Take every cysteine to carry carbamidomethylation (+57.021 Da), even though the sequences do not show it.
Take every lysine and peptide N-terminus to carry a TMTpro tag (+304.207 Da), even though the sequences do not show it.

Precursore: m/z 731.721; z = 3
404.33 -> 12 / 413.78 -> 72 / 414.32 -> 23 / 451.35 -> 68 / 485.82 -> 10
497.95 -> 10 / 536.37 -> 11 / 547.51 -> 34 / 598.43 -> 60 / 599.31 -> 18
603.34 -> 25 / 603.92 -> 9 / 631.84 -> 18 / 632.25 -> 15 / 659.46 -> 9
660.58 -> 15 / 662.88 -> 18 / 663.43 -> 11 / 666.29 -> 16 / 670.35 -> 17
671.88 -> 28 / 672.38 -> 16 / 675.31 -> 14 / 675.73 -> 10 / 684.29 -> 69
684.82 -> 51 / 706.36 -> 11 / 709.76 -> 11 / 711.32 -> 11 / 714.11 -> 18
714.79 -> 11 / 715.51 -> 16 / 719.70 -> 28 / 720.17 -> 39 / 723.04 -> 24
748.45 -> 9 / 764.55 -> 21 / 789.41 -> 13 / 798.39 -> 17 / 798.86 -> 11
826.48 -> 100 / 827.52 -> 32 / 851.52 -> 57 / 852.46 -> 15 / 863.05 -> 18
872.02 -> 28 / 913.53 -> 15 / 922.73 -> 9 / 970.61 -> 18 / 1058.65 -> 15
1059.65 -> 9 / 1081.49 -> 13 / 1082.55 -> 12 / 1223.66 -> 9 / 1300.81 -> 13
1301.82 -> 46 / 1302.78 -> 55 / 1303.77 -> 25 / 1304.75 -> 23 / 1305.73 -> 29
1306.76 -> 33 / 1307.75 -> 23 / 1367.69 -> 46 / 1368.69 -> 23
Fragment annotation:
b(1): 404.33
y(4)^2: 413.78
y(1): 451.35
y(6)^2: 485.82
y(7)^2: 536.37
y(2): 598.43
y(2) iso1: 599.31
b(9)-H2O^2: 603.34
b(10)-H2O^2: 631.84
b(3): 663.43
y(10)^2: 671.88
b(11)^2: 684.29
y(11)^2: 715.51
b(4): 764.55
b(13)-H2O^2: 789.41
b(13)^2: 798.39
y(4): 826.48
y(4) iso1: 827.52
b(5): 851.52
b(5) iso1: 852.46
b(14)-H2O^2: 863.05
b(14)^2: 872.02
y(5): 913.53
y(6): 970.61
b(9): 1223.66
b(11): 1367.69
b(11) iso1: 1368.69
Likeliest peptide: VQMTSPSSTGSPMFK
Conf.: very high
Modified residues: only the fixed ones; Molecular formula: C83[13C]14H159N19[15N]4O29S2; Intensity explained: 53%; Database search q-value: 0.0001; From protein: Nuclear pore complex protein Nup153 (NUP153, P49790)

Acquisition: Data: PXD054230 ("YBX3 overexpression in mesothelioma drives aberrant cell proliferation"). Material from Homo sapiens was analysed. The study examines changes in RNA-binding proteins in malignant pleural mesothelioma using orthogonal organic phase separation (OOPS). Interfaces (RNA-bound proteins) and inputs (total proteome) of three patient-derived mesothelioma cell lines and healthy primary control cells grown under standard conditions were TMT-multiplexed and analysed, with each deposited result covering all cell lines. Experimental condition: material: cultured cells; mixed conditions: mesothelioma patient-derived cell lines 7T, 8T, 13T and healthy primary control cells. The enzyme used for digestion was trypsin. MS2 spectra: CID, acquired on Orbitrap Fusion Lumos. Fragment masses are of low resolution, good to about 0.5 m/z.